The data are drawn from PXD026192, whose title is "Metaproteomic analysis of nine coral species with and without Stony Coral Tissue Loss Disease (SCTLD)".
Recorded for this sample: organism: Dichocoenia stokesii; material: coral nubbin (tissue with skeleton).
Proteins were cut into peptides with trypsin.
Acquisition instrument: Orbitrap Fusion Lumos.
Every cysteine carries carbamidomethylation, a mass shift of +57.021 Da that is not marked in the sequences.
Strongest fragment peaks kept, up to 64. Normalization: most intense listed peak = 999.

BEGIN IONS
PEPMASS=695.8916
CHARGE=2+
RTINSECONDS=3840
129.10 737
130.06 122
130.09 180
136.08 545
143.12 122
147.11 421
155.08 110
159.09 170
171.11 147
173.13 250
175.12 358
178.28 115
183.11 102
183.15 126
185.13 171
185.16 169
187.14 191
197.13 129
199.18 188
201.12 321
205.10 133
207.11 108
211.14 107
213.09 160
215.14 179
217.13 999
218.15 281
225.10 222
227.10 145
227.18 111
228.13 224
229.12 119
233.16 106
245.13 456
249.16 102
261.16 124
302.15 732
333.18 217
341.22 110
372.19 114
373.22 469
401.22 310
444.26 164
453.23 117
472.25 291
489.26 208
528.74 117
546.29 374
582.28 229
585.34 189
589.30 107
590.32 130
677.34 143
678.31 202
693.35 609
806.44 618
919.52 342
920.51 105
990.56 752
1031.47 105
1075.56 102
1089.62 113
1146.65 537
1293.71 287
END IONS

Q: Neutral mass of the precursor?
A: Subtract 1.00728 from the m/z and multiply the result by 2: 1389.769 Da.

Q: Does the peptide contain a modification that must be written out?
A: None to report.

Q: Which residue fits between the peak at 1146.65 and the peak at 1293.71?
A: The gap is 147.06, which matches phenylalanine (F), residue mass 147.07.

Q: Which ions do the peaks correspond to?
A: 129.10 [y1-H2O]; 130.09 [y1-NH3]; 143.12 [VA-CO internal]; 147.11 [y1]; 171.11 [VA internal]; 185.13 [AL internal]; 199.18 [LL-CO internal]; 201.12 [y2-NH3]; 205.10 [FG internal]; 217.13 [a2]; 218.15 [y2]; 227.18 [LL internal]; 228.13 [GVA internal]; 233.16 [LF-CO internal]; 245.13 [b2]; 261.16 [LF internal]; 302.15 [b3]; 333.18 [y3]; 341.22 [GVAL internal]; 373.22 [a4]; 401.22 [b4]; 444.26 [a5]; 472.25 [b5]; 489.26 [y5]; 546.29 [y6]; 585.34 [b6]; 693.35 [y7]; 806.44 [y8]; 919.52 [y9]; 990.56 [y10]; 1146.65 [y12]; 1293.71 [y13]

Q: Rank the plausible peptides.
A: PFGVALLFGGVDAK
Estimated probability: 99%
Could also be: -

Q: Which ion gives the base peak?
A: The m/z 217.13 peak is a2, meaning the first 2 residues (PF), charge 1+, minus CO.